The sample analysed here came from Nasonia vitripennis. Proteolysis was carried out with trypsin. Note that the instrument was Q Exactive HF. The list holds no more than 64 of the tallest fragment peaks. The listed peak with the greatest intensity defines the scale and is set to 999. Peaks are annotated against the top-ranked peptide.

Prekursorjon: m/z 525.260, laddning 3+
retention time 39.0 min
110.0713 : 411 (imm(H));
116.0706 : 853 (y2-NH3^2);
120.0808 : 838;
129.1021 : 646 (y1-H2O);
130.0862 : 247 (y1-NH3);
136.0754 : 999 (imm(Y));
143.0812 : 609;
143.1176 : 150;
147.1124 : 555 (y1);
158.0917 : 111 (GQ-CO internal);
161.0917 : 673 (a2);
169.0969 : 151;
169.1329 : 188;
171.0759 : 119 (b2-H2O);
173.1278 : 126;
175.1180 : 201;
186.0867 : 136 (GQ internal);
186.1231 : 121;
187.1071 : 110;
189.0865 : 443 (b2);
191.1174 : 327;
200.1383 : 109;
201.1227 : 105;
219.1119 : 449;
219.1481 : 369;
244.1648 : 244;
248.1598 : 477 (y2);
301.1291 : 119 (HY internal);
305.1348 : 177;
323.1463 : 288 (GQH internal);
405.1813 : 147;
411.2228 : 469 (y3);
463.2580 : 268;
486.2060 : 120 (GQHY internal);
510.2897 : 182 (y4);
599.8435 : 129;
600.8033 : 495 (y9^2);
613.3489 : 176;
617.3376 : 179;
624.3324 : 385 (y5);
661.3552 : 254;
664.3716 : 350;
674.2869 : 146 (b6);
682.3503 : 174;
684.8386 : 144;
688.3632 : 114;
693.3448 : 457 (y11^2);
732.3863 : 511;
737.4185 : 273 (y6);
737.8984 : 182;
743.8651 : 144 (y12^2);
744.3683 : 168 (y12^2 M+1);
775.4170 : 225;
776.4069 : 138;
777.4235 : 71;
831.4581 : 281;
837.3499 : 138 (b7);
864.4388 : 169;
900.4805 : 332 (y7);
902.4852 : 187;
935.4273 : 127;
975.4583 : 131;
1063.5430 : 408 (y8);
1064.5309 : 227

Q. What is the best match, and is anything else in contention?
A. STGQHYYLNVYTK, probability 0.99

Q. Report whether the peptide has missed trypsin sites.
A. None present.